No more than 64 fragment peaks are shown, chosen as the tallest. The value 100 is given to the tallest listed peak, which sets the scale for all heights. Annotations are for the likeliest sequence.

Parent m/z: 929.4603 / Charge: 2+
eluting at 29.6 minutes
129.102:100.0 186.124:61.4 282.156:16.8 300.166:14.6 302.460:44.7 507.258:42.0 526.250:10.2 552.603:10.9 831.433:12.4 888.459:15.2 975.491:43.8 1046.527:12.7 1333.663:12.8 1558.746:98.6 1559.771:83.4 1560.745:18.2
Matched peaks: 129.102: y1-18 | 186.124: int(GK) | 282.156: b4-18 | 300.166: b4 | 507.258: y4 | 831.433: y7 | 888.459: y8 | 975.491: y9 | 1046.527: y10 | 1558.746: y15
Ranked matches:
  GGGKPESAQASGPNISC(cam)LK: 90%
Elemental formula: C76H128N24O28S
Mass error: +0.5 ppm
Share of listed intensity explained: 70%
Cleavages seen: 6 of 18
Protein: Alanine--tRNA ligase (A0A7M7QGL2)
Neutral mass: 1856.906 Da
Residues the ladder does not order: G1-K4, P5-Q9, P13-I15, S16-K19

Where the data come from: Sample from Nasonia vitripennis. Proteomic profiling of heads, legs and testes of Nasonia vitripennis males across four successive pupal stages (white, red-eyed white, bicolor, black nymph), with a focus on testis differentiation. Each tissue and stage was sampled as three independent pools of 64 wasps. The proteins had been digested by trypsin. Instrument: Q Exactive HF.